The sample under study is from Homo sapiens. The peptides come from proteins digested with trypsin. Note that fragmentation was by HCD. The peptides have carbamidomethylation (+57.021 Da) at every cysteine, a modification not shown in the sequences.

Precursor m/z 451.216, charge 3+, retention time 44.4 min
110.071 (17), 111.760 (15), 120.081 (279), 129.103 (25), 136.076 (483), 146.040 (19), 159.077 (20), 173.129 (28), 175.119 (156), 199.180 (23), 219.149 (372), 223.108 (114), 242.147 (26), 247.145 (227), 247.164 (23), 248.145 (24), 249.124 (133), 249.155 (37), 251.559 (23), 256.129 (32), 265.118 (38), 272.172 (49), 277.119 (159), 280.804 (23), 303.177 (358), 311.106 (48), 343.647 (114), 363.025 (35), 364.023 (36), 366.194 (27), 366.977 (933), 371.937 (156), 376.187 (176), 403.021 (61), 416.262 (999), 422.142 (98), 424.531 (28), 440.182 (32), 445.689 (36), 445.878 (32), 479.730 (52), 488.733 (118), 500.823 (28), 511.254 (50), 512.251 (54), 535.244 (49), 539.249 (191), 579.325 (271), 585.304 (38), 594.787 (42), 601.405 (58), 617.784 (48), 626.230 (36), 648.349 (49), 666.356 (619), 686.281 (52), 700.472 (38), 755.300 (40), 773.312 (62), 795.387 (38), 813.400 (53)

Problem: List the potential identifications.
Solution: VFEYM(+15.99)SYLQR
Estimated confidence: very strong

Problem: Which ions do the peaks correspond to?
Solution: imm. F 120.081; imm. Y 136.076; y1+ 175.119; a2+ 219.149; b2+ 247.145; int FE-CO 249.124; int FE 277.119; y2+ 303.177; int YM(+15.99) 311.106; b3+ 376.187; y3+ 416.262; int FEY 440.182; y7-H2O++ 479.730; y7++ 488.733; a4+ 511.254; b4+ 539.249; y4+ 579.325; y9-H2O++ 617.784; y5-H2O+ 648.349; y5+ 666.356; b5+ 686.281; b6-H2O+ 755.300; b6+ 773.312; y6-H2O+ 795.387; y6+ 813.400

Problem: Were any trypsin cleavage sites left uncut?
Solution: It has none.